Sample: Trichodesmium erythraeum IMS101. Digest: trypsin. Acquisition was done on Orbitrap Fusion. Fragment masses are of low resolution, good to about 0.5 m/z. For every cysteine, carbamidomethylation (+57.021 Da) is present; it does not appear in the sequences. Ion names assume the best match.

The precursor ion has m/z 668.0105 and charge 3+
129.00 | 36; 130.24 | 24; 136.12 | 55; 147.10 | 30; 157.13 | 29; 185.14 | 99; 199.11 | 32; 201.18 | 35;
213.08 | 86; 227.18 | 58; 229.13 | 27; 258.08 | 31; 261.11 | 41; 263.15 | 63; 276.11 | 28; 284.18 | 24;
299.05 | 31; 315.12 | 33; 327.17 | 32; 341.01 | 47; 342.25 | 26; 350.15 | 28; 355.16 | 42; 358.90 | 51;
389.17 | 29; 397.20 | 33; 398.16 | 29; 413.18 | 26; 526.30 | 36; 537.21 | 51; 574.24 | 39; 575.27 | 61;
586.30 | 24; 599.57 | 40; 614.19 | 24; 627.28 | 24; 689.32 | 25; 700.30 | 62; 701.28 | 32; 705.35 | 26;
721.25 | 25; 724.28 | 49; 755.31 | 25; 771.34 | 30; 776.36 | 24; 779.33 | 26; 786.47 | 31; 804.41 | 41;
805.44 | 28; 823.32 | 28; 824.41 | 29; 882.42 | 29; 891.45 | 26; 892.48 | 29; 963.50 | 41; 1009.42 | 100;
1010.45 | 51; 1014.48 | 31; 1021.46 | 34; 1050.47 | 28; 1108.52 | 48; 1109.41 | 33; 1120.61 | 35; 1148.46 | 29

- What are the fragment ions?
  185.14 is a2, 213.08 is b2, 700.30 is y5, 136.12 is Y immonium, 537.21 is y4, 724.28 is b13-18^2, 261.11 is y2, 804.41 is b7, 599.57 is y10^2, 526.30 is b5, 397.20 is b4, 701.28 is y5 isotope, 1014.48 is y8, 771.34 is y6, 147.10 is y1, 882.42 is y7-17, 805.44 is b7 isotope, 689.32 is b6, 776.36 is a7

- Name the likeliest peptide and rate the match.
  IVLAEYDLADQAYYLNK - secure, 99%